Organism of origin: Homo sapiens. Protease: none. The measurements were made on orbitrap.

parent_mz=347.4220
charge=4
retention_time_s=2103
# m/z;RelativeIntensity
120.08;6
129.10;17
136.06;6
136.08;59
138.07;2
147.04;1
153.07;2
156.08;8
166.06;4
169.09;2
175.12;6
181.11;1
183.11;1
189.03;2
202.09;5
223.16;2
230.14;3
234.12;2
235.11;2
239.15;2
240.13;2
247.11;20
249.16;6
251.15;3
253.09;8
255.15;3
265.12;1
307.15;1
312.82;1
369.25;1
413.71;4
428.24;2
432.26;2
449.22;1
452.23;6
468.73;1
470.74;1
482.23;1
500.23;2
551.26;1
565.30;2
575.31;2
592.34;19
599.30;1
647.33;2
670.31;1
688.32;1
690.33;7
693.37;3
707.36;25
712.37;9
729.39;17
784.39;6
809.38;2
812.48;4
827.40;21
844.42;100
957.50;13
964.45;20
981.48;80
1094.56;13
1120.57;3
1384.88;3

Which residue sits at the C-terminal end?
H, that is, histidine.

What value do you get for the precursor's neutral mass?
1385.659 Da, calculated as (m/z − 1.00728) × 4.

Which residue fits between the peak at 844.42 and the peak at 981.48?
Gap 137.06: histidine (H), residue mass 137.06.

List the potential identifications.
#1 EYIHDFNRRH, probability 99%

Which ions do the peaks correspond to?
844.42: y6 | 981.48: y7 | 136.08: imm. Y | 827.40: y6-NH3 | 964.45: y7-NH3 | 729.39: y5 | 1094.56: y8 | 712.37: y5-NH3 | 253.09: int HD | 156.08: y1 | 120.08: imm. F | 413.71: y6-H2O^2 | 251.15: int IH | 565.30: y4-NH3 | 223.16: int IH-CO | 138.07: y1-H2O | 265.12: a2

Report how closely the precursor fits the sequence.
Calc. m/z 347.4220, error 0.0 ppm.